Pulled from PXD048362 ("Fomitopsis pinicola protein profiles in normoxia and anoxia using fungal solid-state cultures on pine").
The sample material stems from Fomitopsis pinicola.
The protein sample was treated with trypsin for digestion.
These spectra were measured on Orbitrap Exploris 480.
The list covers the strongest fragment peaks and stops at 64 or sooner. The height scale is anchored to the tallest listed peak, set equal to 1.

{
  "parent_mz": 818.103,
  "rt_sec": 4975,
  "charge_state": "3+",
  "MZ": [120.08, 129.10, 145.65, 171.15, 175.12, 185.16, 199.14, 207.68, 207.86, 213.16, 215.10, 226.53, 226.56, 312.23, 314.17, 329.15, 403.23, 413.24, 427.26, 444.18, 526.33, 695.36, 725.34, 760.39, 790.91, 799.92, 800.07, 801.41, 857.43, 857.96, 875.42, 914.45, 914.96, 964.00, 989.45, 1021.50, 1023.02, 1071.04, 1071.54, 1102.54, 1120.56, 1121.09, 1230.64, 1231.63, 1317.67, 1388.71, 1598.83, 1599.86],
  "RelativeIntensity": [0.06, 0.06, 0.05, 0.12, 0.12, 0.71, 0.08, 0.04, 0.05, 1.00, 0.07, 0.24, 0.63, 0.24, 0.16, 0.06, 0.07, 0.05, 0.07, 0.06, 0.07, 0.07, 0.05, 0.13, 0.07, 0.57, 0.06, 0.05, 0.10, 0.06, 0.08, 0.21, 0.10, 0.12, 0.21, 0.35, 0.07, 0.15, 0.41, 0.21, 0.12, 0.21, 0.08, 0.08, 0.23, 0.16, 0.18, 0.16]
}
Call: VLVVDVNDPLASKLNDIEDVER [near certain]
PTMs: none | Elemental formula: C106H178N28O38 | Calculated mass: 2451.2857 Da | Share of listed intensity explained: 71% | Backbone bonds with an ion: 16 of 21 | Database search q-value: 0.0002
Labelled peaks:
int(VV-CO)	171.15
y1	175.12
a2	185.16
int(VV)	199.14
b2	213.16
int(VD)	215.10
b3	312.23
int(VVD)	314.17
int(DVN)	329.15
y3	403.23
int(LVVD)	427.26
int(DVND)	444.18
b5	526.33
y6	760.39
y14-H2O²⁺	790.91
y14²⁺	799.92
y15²⁺	857.43
y7	875.42
y16²⁺	914.45
y17²⁺	964.00
y8	989.45
y18²⁺	1021.50
y19²⁺	1071.04
y9	1102.54
y20²⁺	1120.56
y10	1230.64
y10 iso1	1231.63
y11	1317.67
y12	1388.71
y14	1598.83